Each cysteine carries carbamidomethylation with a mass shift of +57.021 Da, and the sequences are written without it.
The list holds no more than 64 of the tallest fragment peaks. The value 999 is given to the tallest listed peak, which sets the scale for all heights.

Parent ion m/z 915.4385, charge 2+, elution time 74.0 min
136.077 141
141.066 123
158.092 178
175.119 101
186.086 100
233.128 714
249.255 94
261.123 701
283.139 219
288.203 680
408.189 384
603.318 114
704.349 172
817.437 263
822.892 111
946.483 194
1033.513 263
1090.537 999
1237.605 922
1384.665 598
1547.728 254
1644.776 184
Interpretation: NAPYFFGSEITEADIR [very strong]
Modified residues: none | Molecular formula: C83H120N20O27 | Precursor mass error: -0.4 ppm | Share of listed intensity explained: 97% | Backbone bonds with an ion: 12 of 15 | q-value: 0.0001 | Organism: Aspergillus brasiliensis | Precursor neutral mass: 1828.862 Da | Order not fixed by the main ion series: N1-A2, E12-D14
Fragment matches: 175.12: y1+; 288.20: y2+; 603.32: y5+; 704.35: y6+; 817.44: y7+; 946.48: y8+; 1033.51: y9+; 1090.54: y10+; 1237.61: y11+; 1384.67: y12+; 1547.73: y13+; 1644.78: y14+; 822.89: y14++; 186.09: b2+; 283.14: b3+; 158.09: a2+; 233.13: int(PY-CO); 261.12: int(PY); 408.19: int(PYF); 136.08: Imm-Y

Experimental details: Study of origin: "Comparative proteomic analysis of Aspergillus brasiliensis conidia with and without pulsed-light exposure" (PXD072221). Sample source (organism): Aspergillus brasiliensis CBS 101740. Shotgun proteomics compared Aspergillus brasiliensis conidia exposed to a high-fluence pulsed-light treatment (xenon lamp) with untreated conidia, to assess molecular alterations such as oxidative damage. Four biological replicates per condition, label-free. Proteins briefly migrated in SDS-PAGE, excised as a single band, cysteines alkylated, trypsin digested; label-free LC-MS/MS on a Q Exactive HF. Sample details: strain: CBS 101740; material: conidia; treatment: pulsed light; dose: 1.24 J/cm2. Proteins were digested with trypsin. For these measurements the instrument was Q Exactive HF.